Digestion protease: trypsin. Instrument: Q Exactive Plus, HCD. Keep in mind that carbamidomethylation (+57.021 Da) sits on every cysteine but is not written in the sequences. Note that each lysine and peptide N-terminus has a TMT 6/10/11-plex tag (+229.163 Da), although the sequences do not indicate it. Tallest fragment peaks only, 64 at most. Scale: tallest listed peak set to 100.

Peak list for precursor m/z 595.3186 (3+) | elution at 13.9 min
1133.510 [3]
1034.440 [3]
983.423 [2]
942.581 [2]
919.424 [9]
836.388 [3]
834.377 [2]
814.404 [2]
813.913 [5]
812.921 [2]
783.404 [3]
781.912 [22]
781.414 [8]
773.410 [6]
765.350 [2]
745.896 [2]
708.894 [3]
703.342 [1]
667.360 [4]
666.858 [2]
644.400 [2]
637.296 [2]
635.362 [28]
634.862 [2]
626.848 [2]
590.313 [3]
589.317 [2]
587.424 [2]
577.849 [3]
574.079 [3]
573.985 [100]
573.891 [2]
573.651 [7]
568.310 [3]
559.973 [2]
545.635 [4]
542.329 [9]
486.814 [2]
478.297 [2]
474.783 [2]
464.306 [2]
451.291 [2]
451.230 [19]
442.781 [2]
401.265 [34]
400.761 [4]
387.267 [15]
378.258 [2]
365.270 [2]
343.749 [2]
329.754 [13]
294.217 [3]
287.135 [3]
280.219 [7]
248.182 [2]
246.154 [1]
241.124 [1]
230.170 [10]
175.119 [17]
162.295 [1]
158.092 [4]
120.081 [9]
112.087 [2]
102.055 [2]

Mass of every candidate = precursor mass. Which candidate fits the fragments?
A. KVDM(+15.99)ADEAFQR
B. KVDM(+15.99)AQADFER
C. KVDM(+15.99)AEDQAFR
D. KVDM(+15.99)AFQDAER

KVDM(+15.99)AQADFER, candidate B. Matches (b and y ions) = 9 for A, 12 for B, 9 for C and 9 for D.

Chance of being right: 99%
Fragment assignments: 175.119: y1, 451.230: y3, 637.296: y5, 765.350: y6, 836.388: y7, 983.423: y8, 587.424: b1, 294.217: b1 2+, 343.749: b2 2+, 401.265: b3 2+, 474.783: b4 2+, 667.360: b8 2+, 158.092: y1-NH3, 287.135: y2-NH3, 919.424: y8-CH4SO, 573.985: parent-CH4SO 3+, 589.317: parent-H2O 3+, 102.055: imm. E, 112.087: imm. R-NH3, 120.081: imm. F, 230.170: cleaved tag